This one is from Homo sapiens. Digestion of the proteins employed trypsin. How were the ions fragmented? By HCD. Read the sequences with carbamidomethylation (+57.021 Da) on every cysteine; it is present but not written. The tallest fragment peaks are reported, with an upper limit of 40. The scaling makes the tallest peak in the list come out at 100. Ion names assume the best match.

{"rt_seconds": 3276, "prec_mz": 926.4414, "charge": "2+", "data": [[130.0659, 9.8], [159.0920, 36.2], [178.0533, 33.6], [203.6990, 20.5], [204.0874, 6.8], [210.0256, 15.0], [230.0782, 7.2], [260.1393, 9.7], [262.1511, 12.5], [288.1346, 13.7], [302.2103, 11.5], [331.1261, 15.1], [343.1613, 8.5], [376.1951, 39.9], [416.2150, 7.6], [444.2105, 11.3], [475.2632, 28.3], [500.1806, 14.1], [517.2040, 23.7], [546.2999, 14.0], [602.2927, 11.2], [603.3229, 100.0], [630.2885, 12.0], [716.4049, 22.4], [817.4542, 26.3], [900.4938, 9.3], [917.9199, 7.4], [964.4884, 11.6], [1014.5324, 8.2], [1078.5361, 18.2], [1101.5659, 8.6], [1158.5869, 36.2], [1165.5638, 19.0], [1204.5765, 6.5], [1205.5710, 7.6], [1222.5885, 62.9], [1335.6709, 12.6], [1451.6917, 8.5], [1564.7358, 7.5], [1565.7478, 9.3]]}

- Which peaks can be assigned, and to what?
  y2 +SR 262.1511
y3 +N 376.1951
y4 +V 475.2632
y5 +A 546.2999
y6 +G 603.3229
y7 +I 716.4049
y8 +T 817.4542
y9 +M(ox) 964.4884
y10 +N 1078.5361
y11 +S 1165.5638
y12 +G 1222.5885
y13 +L 1335.6709
y15 +ND 1564.7358
b2 +WT 288.1346
b4 +ND 517.2040
b5 +L 630.2885
y9-CH4SO 900.4938
y10-CH4SO 1014.5324
y11-CH4SO 1101.5659
y12-CH4SO 1158.5869
y12-H2O 1204.5765
b4-NH3 500.1806
a2 260.1393
a5 602.2927
p-NH3++ 917.9199
int(ND) 230.0782
int(TND) 331.1261
int(NDL) 343.1613
int(TNDL) 444.2105
Imm-W 159.0920
y12-H2O isotope 1205.5710
y15 isotope 1565.7478

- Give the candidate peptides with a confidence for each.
  1. WTNDLGSNM(ox)TIGAVNSR (firm, 99%)

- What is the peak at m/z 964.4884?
  At m/z 964.4884 the ion is y9, which denotes the last 9 residues (MTIGAVNSR), charge 1+.

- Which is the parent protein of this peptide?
  Avidin (AVD, P02701, Gallus gallus), residues 34 to 50.

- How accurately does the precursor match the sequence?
  Referenced to the computed m/z of 926.4363, the error is +5.5 ppm.